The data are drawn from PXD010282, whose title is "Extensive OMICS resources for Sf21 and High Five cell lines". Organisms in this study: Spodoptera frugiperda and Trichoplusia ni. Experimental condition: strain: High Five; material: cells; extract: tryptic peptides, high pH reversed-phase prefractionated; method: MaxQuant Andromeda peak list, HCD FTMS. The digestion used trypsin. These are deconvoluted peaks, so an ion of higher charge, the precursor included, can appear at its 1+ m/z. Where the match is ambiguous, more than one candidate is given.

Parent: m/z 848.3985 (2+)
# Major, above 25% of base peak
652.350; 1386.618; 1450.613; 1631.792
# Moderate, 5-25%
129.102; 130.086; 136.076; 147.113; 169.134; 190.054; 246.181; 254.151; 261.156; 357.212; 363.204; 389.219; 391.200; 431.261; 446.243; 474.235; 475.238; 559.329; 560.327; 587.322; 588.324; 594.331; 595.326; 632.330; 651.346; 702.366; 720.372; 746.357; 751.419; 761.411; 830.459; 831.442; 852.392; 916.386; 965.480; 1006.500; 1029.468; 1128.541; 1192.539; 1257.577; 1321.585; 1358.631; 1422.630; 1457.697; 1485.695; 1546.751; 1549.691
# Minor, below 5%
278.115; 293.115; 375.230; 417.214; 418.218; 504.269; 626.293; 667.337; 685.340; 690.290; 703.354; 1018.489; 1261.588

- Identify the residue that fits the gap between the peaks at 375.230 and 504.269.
  Gap of 129.039 observed, consistent with residue mass 129.043 for glutamate (E).

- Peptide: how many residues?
  A total of 13 residues.

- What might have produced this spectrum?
  1) [Acetyl]-M[Oxidation]QDTRPELYEEVK (99%)

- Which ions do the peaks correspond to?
  147.113	y1 +K
246.181	y2 +V
375.230	y3 +E
504.269	y4 +E
667.337	y5 +Y
1006.500	y8 +PEL
632.330	y10 2+ +TR
190.054	b1 +[Acetyl]-M[Oxidation]
690.290	b5
916.386	b7 +PE
1029.468	b8 +L
1192.539	b9 +Y
1321.585	b10 +E
1450.613	b11 +E
1549.691	b12 +V
129.102	y1-H2O
130.086	y1-NH3
357.212	y3-H2O
626.293	b5-CH4SO
852.392	b7-CH4SO
1128.541	b9-CH4SO
1257.577	b10-CH4SO
1386.618	b11-CH4SO
1485.695	b12-CH4SO
1422.630	a11
136.076	Imm-Y

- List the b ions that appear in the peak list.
  b1, b5, b7, b8, b9, b10, b11 and b12.

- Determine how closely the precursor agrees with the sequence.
  Referenced to the computed m/z of 848.3984, the error is +0.2 ppm.